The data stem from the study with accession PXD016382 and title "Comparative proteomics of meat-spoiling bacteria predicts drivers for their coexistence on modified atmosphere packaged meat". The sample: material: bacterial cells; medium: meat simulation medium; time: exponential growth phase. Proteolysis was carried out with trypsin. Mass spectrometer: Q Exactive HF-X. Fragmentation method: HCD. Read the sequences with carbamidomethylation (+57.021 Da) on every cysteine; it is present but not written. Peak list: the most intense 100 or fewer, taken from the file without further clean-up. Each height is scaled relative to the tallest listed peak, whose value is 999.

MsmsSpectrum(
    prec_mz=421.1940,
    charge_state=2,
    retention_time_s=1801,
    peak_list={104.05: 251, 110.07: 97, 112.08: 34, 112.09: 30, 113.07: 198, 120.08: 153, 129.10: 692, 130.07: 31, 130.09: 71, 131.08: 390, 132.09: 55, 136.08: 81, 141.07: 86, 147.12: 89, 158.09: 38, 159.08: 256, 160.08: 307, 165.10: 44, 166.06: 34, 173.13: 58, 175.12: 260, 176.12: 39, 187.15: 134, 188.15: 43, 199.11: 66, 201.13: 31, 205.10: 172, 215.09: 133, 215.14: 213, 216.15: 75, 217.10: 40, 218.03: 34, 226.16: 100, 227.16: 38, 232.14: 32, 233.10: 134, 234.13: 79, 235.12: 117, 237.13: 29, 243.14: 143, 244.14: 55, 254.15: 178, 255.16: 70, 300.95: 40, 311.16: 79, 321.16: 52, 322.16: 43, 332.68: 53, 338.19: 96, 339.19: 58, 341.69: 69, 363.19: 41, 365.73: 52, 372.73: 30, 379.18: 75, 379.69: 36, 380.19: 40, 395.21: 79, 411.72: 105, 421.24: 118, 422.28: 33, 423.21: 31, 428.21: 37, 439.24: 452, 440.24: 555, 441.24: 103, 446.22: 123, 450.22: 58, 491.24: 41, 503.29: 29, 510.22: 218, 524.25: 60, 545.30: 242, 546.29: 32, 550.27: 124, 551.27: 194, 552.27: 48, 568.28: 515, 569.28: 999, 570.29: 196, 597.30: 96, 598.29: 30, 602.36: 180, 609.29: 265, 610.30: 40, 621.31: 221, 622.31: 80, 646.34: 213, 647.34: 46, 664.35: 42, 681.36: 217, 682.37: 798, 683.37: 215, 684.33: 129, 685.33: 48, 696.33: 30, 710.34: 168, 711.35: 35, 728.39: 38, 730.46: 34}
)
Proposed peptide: MTVMM(ox)GR [tentative]; alternatively MTVM(ox)MGR [speculative]
Positional isomers that this scan does not fully resolve.
Peak labels (top candidate):
  175.12 y1
  232.14 y2
  379.18 y3
  510.22 y4
  609.29 y5
  710.34 y6
  233.10 b2
  158.09 y1-NH3
  446.22 y4-CH4SO
  545.30 y5-CH4SO
  646.34 y6-CH4SO
  215.09 b2-H2O
  205.10 a2
  104.05 M immonium
  112.09 R-NH3 immonium
  176.12 y1 isotope
  546.29 y5-CH4SO isotope
  610.30 y5 isotope
  647.34 y6-CH4SO isotope
  711.35 y6 isotope